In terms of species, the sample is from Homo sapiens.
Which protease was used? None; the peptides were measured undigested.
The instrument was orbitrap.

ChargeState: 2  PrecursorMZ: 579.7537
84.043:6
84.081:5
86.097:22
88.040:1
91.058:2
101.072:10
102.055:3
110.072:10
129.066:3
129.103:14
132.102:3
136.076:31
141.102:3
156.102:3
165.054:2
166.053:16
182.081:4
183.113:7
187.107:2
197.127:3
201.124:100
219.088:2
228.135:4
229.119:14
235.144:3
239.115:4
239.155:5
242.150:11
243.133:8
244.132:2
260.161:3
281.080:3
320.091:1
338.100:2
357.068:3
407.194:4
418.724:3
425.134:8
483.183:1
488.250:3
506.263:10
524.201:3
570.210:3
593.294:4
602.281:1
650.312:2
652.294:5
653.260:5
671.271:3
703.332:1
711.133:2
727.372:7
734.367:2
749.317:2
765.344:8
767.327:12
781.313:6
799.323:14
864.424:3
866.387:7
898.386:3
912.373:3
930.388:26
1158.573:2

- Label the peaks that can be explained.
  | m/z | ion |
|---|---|
| 166.053 | y1 |
| 281.080 | y2 |
| 338.100 | y3 |
| 425.134 | y4 |
| 524.201 | y5 |
| 652.294 | y6 |
| 767.327 | y7 |
| 930.388 | y8 |
| 229.119 | b2 |
| 734.367 | b6 |
| 102.055 | y1-64 |
| 320.091 | y3-18 |
| 749.317 | y7-18 |
| 866.387 | y8-64 |
| 912.373 | y8-18 |
| 88.040 | a1 |
| 201.124 | a2 |
| 187.107 | internal-VS |
| 407.194 | internal-YDK |
| 506.263 | internal-YDKV |
| 84.081 | immonium K-17 |
| 86.097 | immonium L/I |
| 136.076 | immonium Y |

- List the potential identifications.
  - DIYDKVSGDM[Oxidation] (near certain, 99%)

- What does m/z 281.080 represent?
  The peak at m/z 281.080 comes from y2, that is, the last 2 residues (DM), charge 1+.

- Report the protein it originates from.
  14 kDa phosphohistidine phosphatase (PHPT1, Q9NRX4), residues 55 to 64.

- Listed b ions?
  b2 and b6.